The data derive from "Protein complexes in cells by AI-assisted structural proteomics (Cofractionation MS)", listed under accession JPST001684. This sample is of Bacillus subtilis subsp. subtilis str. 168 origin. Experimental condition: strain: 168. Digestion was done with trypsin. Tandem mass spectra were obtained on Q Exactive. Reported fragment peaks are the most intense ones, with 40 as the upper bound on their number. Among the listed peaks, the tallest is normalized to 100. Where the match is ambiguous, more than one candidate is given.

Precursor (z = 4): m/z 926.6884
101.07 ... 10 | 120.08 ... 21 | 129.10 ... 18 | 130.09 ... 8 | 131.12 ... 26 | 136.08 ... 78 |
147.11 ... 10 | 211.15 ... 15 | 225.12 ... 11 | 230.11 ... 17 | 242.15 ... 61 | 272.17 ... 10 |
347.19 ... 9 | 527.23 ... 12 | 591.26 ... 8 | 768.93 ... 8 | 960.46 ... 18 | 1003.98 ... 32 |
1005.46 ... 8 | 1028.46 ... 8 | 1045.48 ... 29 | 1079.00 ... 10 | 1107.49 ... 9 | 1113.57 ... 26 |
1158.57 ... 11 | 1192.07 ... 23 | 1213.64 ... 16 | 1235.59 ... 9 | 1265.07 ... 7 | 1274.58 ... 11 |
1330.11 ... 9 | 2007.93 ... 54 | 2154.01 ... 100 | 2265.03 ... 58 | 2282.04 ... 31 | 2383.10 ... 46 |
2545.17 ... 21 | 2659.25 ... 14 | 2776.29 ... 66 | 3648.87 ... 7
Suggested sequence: LQMQGMNLELYTQFSGQDEAALKEQMKEDAEK
Reliability: 0.90
Molecular formula: C157H251N41O56S3; Calculated monoisotopic mass: 3702.7215 Da; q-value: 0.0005; From protein: Trigger factor (tig, P80698)
Assignments: 147.11 is y1, 347.19 is y3, 591.26 is y5, 1107.49 is y9, 1235.59 is y10, 960.46 is y17^2, 1003.98 is y18^2, 2154.01 is y19, 2282.04 is y20, 2383.10 is y21, 1192.07 is y21^2, 2659.25 is y23, 1330.11 is y23^2, 242.15 is b2, 1045.48 is b9, 1158.57 is b10, 129.10 is y1-H2O, 130.09 is y1-NH3, 2265.03 is y20-NH3, 1265.07 is y22-NH3^2, 225.12 is b2-NH3, 1028.46 is b9-NH3, 230.11 is internal TQ, 101.07 is imm(Q), 120.08 is imm(F), 136.08 is imm(Y)